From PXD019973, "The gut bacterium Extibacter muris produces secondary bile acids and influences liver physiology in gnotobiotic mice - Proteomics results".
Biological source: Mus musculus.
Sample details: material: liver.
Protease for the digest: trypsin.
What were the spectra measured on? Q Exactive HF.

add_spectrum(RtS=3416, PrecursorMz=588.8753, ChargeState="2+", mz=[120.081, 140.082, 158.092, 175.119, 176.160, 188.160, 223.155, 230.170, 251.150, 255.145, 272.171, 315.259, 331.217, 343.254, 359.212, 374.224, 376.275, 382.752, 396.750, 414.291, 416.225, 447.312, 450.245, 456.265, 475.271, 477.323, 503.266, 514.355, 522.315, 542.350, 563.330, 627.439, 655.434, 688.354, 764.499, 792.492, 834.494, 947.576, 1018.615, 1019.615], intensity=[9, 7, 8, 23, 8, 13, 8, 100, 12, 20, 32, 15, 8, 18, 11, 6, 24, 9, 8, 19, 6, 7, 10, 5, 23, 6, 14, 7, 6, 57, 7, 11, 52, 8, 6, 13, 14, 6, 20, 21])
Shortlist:
1. [TMT6plex]-LAQIHIPR, probability 99%
Elemental formula: C51[13C]4H94N15[15N]O12; Calculated monoisotopic mass: 1175.7342 Da; Intensity explained: 67%; Bond coverage: 7 of 7; Protein's organism: Mus musculus; Measured neutral mass: 1175.736 Da; Order not shown by the fragments: none
Labelled peaks:
  175.119 y1
  272.171 y2
  522.315 y4
  834.494 y7
  343.254 b1
  414.291 b2
  542.350 b3
  655.434 b4
  792.492 b5
  396.750 b5²⁺
  158.092 y1-NH3
  255.145 y2-NH3
  315.259 a1
  514.355 a3
  627.439 a4
  764.499 a5
  223.155 internal-IH-CO
  251.150 internal-IH
  450.245 internal-AQIH
  230.170 whole tag